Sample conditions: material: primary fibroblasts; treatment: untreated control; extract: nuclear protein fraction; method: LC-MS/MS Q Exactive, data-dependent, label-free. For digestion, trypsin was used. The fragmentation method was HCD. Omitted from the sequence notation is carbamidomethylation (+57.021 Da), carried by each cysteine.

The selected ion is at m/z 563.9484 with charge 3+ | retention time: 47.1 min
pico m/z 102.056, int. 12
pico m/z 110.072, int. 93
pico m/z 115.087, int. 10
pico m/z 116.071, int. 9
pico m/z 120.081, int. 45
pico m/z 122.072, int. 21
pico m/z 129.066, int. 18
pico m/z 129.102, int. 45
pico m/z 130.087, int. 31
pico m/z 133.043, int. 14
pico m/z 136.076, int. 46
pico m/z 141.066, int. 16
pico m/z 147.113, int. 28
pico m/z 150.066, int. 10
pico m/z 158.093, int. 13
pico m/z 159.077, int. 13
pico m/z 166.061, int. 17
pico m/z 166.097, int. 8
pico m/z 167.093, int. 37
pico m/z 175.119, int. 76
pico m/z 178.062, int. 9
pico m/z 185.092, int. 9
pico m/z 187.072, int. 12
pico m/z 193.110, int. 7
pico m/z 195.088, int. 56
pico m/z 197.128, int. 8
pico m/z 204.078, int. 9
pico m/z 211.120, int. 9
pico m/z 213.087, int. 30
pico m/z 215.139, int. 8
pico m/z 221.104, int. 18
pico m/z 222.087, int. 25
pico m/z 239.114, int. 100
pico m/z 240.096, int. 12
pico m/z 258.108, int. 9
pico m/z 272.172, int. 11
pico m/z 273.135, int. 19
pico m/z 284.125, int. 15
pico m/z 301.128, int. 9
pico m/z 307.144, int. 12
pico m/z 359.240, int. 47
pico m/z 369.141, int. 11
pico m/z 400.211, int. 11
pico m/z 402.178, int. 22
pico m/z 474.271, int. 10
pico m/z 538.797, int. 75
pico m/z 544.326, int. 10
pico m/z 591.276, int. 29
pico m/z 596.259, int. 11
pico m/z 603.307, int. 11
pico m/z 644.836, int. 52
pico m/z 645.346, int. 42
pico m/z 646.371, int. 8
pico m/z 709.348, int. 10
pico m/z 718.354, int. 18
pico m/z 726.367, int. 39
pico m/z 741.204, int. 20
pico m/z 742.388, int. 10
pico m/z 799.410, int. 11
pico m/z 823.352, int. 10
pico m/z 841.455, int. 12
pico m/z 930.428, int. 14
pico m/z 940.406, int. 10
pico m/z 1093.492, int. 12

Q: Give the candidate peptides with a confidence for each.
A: THYPDAFVREDLAR 99%

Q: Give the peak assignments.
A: b2 at 239.114, immonium H at 110.072, y1 at 175.119, y9²⁺ at 538.797, y11²⁺ at 644.836, y3 at 359.240, immonium Y at 136.076, immonium F at 120.081, y12²⁺ at 726.367, internal PD at 213.087, b3 at 402.178, internal HY-CO at 273.135, b2-H2O at 221.104, internal PDA at 284.125, y1-NH3 at 158.093, internal DA-CO at 159.077, immonium E at 102.056, internal DA at 187.072, y7-NH3 at 841.455, y5 at 603.307, y6-NH3 at 742.388, y4 at 474.271, a2 at 211.120, internal PD-CO at 185.092, internal HY at 301.128

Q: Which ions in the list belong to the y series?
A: y1, y3, y4, y5, y9, y11 and y12.

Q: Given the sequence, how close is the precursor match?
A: The calculated m/z equals 563.9496; accordingly, the error equals -2.2 ppm.

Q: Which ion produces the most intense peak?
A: m/z 239.114 is identified as b2, representing the first 2 residues (TH), charge 1+.

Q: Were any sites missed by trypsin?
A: n = 1; after R9.